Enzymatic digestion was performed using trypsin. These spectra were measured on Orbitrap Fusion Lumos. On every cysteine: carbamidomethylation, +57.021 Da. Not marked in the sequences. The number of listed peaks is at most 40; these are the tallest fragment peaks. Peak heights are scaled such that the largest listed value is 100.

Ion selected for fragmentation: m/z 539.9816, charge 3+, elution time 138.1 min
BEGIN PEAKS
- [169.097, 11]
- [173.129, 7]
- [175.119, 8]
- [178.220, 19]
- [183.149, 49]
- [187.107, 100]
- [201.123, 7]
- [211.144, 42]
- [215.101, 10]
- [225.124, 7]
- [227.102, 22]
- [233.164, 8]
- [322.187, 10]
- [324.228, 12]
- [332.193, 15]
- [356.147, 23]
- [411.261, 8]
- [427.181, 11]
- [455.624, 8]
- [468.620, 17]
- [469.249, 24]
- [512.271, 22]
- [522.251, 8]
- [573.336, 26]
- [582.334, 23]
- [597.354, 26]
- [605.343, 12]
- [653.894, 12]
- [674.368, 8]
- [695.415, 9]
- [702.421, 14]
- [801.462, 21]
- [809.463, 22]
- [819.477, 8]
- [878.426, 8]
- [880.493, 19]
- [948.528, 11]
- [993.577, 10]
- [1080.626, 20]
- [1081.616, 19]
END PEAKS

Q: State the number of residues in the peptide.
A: The peptide is 15 residues long.

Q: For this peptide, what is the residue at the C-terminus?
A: Lysine, i.e. K.

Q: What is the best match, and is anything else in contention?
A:
1. DVPLISLANILHNAK 0.99

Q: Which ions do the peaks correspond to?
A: 332.193 is y3, 469.249 is y4, 582.334 is y5, 695.415 is y6, 880.493 is y8, 993.577 is y9, 1080.626 is y10, 597.354 is y11++, 653.894 is y12++, 702.421 is y13++, 215.101 is b2, 809.463 is b8, 201.123 is y2-NH3, 187.107 is a2, 183.149 is internal PL-CO, 211.144 is internal PL, 324.228 is internal PLI, 411.261 is internal PLIS

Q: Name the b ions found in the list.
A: b2 and b8.